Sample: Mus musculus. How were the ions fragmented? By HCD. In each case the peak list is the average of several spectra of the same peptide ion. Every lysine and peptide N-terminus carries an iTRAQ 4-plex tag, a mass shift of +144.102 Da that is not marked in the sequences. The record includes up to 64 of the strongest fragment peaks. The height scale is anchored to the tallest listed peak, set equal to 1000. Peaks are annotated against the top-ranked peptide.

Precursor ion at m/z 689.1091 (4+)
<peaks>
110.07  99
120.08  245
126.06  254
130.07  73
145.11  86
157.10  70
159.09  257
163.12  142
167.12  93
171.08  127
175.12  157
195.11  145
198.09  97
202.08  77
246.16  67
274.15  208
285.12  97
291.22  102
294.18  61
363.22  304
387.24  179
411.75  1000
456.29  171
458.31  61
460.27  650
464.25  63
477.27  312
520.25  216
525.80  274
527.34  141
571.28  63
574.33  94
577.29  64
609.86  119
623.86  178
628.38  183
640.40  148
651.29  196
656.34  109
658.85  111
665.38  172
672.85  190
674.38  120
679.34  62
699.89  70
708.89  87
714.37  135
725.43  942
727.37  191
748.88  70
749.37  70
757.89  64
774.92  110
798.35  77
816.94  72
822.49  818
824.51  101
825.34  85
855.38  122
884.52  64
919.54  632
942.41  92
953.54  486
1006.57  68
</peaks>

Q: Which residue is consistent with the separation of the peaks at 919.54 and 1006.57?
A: Difference 87.03, in line with serine (S) (residue mass 87.03).

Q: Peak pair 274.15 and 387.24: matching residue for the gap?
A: The difference is 113.09, which corresponds to leucine or isoleucine (L/I), residue mass 113.08.

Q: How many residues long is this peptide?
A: 24 residues long.

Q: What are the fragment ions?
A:
F immonium: 120.08
intact tag: 145.11
internal PP-CO: 167.12
y1: 175.12
internal PP: 195.11
internal SN: 202.08
y2: 246.16
b1: 274.15
internal PPV: 294.18
y7++: 363.22
b2: 387.24
y8++: 411.75
y4: 456.29
y9++: 460.27
internal PPPTA: 464.25
b7-H3PO4++: 477.27
b8-H3PO4++: 525.80
y5: 527.34
b9-H3PO4++: 574.33
b10-H3PO4++: 623.86
y6: 628.38
b4: 640.40
b10++: 672.85
b11-H3PO4++: 674.38
b11-H2O++: 714.37
y7: 725.43
b12-H2O++: 757.89
b13-H3PO4++: 774.92
y8: 822.49
b6: 884.52
y9: 919.54
b7-H3PO4: 953.54
y10: 1006.57

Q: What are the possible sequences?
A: EIPRPFS(+79.97)PPVTSNTSPPPTAPLAR, probability 0.99

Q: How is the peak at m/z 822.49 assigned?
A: You are looking at y8 at m/z 822.49, which corresponds to the last 8 residues (PPTAPLAR), charge 1+.

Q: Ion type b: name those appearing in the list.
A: b1, b2, b4, b6 and b10.

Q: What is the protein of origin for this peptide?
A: F-BAR domain only protein 2 (Fcho2, Q3UQN2), residues 481 to 504.

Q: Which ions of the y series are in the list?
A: y1, y2, y4, y5, y6, y7, y8, y9 and y10.